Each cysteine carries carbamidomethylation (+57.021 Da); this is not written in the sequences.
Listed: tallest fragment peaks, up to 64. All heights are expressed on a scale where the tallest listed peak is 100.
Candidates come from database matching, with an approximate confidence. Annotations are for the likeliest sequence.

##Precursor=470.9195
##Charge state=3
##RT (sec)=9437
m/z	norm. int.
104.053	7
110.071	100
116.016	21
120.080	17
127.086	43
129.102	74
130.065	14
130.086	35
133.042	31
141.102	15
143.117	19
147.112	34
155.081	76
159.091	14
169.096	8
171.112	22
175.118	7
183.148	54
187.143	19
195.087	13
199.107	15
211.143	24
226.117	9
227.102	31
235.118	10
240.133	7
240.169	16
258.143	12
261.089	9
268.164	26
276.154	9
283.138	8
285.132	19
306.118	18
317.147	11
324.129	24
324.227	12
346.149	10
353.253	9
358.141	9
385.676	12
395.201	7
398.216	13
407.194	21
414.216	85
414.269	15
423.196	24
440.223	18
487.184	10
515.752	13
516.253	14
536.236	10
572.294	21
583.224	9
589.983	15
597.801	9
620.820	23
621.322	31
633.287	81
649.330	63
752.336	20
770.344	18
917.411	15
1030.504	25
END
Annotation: y1 147.11, y2 276.15, y3 407.19, y4 536.24, y5 633.29, y5²⁺ 317.15, y6 770.34, y6²⁺ 385.68, y7 917.41, y8 1030.50, y8²⁺ 515.75, y9²⁺ 572.29, y10²⁺ 620.82, y10³⁺ 414.22, y11²⁺ 649.33, b2 171.11, b3 268.16, y1-H2O 129.10, y1-NH3 130.09, y2-H2O 258.14, y6-H2O 752.34, a2 143.12, a3 240.17, int. GP-CO 127.09, int. GP 155.08, int. PI-CO 183.15, int. PE-CO 199.11, int. PI 211.14, int. PE 227.10, int. HP 235.12, int. EM 261.09, int. FH 285.13, int. PIL 324.23, int. PEM 358.14, int. LFH 398.22, int. PEME 487.18, immonium M 104.05, immonium H 110.07, immonium F 120.08, y8²⁺ iso1 516.25, y10²⁺ iso1 621.32
Plausible peptides: {"IGPILFHPEMEK": "very strong, 99%"}
Modifications: none
Calculated mass: 1409.7377 Da
Error: -0.7 ppm
Explained intensity: 78%
Bonds covered: 11 of 11
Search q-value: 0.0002
Protein match: Bm9315 (Bm9315, A0A0J9Y9Q6)
Neutral mass: 1409.737 Da
Order taken from the database: none

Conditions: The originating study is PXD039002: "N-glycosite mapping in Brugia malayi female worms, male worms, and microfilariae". Source organism: Brugia malayi. The study maps N-linked glycosylation sites across the proteome of the filarial parasite Brugia malayi at three host stages: adult female worms, adult male worms and microfilariae. Tryptic peptides were deglycosylated with PNGase F in 18O water, either without enrichment (total) or after Fbs1-GYR enrichment of N-glycopeptides. Each stage sample was a pooled lysate analysed in technical triplicate. Proteins were cut into peptides with trypsin. The experiment used Q Exactive as its mass spectrometer.